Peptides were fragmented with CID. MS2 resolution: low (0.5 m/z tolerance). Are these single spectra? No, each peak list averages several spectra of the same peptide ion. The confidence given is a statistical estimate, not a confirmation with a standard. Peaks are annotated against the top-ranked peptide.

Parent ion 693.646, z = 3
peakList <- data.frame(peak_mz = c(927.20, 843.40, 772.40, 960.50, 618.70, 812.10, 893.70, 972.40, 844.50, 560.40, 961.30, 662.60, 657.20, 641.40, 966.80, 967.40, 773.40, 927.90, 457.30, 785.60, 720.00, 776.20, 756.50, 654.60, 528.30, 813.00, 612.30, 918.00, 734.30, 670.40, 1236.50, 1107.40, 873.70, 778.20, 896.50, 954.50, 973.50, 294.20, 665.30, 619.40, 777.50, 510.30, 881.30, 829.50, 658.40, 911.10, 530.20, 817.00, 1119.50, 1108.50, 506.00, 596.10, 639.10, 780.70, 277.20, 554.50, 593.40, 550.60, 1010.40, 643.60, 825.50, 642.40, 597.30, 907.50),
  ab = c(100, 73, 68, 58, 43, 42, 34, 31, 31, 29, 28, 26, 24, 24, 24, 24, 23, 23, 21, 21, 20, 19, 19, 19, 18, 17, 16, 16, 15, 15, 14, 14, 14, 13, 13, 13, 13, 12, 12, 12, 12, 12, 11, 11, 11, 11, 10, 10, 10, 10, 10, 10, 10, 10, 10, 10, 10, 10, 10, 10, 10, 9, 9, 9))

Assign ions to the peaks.
927.20: y15++
843.40: y7
772.40: y6
960.50: b8
618.70: b10++
812.10: b14++
893.70: b15++
972.40: y8
844.50: y7 isotope
560.40: y9++
662.60: y11++
641.40: b5
773.40: y6 isotope
457.30: y3
785.60: y13++
720.00: y12++
756.50: b6
654.60: b11++
528.30: y4
1236.50: b10
954.50: y8-H2O
973.50: y8 isotope
294.20: y2
510.30: b4 or y4-H2O
1119.50: y9
277.20: y2-NH3
554.50: b9++
642.40: b5 isotope

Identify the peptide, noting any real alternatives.
LLPWMDGM[+15.9949]FEADEAYFK (prob. 0.95); alternatively LLPWM[+15.9949]DGMFEADEAYFK (prob. 0.05)
Positional isomers that this scan does not fully resolve.